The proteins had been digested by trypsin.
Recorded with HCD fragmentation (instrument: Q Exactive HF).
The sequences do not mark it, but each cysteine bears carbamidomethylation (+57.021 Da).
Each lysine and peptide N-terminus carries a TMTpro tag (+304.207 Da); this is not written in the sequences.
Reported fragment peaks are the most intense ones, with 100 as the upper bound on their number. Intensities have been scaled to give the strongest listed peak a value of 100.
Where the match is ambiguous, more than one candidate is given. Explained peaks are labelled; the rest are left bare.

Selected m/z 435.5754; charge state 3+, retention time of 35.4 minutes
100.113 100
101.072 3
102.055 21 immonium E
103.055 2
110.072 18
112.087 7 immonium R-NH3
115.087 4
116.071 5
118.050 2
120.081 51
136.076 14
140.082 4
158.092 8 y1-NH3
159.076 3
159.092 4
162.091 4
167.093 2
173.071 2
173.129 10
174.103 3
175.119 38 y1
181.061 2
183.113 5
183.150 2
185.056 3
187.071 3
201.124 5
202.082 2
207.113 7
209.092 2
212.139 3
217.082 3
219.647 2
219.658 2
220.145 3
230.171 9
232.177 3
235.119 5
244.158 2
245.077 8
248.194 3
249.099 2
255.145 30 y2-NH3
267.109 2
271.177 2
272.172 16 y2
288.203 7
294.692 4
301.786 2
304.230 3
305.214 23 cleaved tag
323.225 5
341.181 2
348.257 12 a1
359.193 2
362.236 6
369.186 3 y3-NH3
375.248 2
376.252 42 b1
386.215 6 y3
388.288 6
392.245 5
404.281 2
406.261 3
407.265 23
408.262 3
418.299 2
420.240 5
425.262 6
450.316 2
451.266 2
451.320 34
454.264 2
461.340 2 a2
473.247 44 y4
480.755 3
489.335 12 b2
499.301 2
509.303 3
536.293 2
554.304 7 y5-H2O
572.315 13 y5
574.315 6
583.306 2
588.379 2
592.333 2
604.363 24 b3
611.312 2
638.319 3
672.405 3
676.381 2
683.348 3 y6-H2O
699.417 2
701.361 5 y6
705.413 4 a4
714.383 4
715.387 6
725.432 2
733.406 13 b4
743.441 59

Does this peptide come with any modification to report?
No, there is none to report.

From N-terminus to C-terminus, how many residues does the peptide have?
9 residues.

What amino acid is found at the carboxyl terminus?
Residue: arginine (R).

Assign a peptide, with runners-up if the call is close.
AIDEVSNPR (very high, 99%)

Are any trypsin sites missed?
No, none.